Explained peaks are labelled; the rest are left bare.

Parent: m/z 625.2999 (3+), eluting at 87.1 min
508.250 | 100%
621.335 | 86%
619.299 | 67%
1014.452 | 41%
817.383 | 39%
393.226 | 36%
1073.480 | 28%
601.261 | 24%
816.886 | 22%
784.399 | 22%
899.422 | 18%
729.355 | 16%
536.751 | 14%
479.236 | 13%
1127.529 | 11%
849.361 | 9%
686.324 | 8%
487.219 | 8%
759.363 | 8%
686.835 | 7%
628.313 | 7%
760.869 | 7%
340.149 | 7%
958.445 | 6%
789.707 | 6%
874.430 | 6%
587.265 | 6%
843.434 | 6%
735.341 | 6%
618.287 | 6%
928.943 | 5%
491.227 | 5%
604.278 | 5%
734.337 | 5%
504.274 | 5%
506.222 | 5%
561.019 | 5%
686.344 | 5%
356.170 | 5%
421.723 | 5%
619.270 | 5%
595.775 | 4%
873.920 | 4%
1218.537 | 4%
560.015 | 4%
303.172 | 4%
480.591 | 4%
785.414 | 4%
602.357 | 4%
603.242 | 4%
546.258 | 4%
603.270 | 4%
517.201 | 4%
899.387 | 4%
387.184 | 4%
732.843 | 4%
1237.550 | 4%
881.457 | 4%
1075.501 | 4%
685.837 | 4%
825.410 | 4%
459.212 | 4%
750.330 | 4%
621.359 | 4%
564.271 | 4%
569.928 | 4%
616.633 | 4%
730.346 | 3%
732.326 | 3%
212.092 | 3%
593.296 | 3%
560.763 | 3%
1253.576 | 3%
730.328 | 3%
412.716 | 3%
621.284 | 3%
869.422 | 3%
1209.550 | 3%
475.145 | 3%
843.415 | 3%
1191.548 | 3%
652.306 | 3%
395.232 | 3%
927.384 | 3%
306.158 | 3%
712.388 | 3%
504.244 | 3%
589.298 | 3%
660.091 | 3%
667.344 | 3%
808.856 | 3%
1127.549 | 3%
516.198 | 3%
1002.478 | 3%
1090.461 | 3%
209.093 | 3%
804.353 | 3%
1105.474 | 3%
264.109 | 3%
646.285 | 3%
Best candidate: unknown

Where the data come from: Source organism: Adineta vaga. The sample: material: whole animal soluble protein extract. The enzyme used for digestion was trypsin. Acquisition was done on timsTOF Pro.